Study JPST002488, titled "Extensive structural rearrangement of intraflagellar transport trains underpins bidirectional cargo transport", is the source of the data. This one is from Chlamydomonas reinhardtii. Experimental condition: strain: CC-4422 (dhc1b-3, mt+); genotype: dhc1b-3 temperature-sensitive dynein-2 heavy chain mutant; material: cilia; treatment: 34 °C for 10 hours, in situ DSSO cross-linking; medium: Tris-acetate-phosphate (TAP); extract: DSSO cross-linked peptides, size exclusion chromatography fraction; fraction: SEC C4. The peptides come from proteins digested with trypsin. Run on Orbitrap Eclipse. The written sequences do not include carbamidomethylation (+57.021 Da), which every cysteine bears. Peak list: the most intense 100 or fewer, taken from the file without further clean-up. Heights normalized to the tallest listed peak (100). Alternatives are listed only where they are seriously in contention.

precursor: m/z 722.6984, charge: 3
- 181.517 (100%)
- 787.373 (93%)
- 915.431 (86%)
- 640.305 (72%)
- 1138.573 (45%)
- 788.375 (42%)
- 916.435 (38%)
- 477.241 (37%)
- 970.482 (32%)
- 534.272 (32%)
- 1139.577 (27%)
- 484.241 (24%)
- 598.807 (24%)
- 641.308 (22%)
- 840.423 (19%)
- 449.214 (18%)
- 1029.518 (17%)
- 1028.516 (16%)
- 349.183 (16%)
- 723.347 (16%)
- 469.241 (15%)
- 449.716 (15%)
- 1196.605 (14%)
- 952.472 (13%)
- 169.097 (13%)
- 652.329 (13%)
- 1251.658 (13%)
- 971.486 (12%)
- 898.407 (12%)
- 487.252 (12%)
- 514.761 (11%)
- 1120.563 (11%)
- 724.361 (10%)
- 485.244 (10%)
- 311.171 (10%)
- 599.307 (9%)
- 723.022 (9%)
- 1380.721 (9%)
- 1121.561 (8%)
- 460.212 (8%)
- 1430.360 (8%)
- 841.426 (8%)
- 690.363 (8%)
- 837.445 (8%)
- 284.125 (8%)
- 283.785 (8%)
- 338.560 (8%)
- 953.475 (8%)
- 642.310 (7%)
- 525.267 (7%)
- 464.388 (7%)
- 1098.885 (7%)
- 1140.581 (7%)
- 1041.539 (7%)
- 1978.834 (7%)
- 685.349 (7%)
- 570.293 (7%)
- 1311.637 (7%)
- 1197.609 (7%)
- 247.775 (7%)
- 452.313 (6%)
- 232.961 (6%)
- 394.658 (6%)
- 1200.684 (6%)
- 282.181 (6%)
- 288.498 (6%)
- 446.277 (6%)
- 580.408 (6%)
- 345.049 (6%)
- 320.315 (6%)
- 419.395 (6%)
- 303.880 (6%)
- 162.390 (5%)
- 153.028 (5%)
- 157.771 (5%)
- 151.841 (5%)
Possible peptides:
* VGTAGTPTGIDPALQFYQSSR | high, 99%
Modified residues: none
Formula: C95H148N26O32
Calculated monoisotopic mass: 2165.0753 Da
Mass error: -0.9 ppm
Explained intensity: 72%
Cleavages seen: 10 of 20
Source protein: Uncharacterized protein (CHLRE_17g732150v5, A8JFD9)
Stretches of unproven order: V1-T6, P7-T8, G9-I10, P12-A13, S19-R21
Fragment ions: 169.097 is internal PA | 282.181 is internal PAL | 284.125 is internal DPA | 311.171 is b4-H2O | 349.183 is y3 | 449.214 is y7-H2O^2 | 449.716 is y7-H2O^2 isotope | 460.212 is y4-NH3 | 469.241 is b6-H2O | 477.241 is y4 | 484.241 is internal PTGID | 485.244 is internal PTGID isotope | 487.252 is b6 | 514.761 is y8^2 | 598.807 is y10^2 | 599.307 is y10^2 isotope | 640.305 is y5 | 641.308 is y5 isotope | 642.310 is y5 2nd isotope | 685.349 is b8 | 724.361 is b9-H2O | 787.373 is y6 | 788.375 is y6 isotope | 837.445 is b10-H2O | 840.423 is y15^2 | 898.407 is y7-NH3 | 915.431 is y7 | 916.435 is y7 isotope | 952.472 is b11-H2O | 953.475 is b11-H2O isotope | 970.482 is b11 | 971.486 is b11 isotope | 1028.516 is y8 | 1029.518 is y8 isotope | 1120.563 is b13-H2O | 1121.561 is b13-H2O isotope | 1138.573 is b13 | 1139.577 is b13 isotope | 1140.581 is b13 2nd isotope | 1196.605 is y10 | 1197.609 is y10 isotope | 1251.658 is b14 | 1311.637 is y11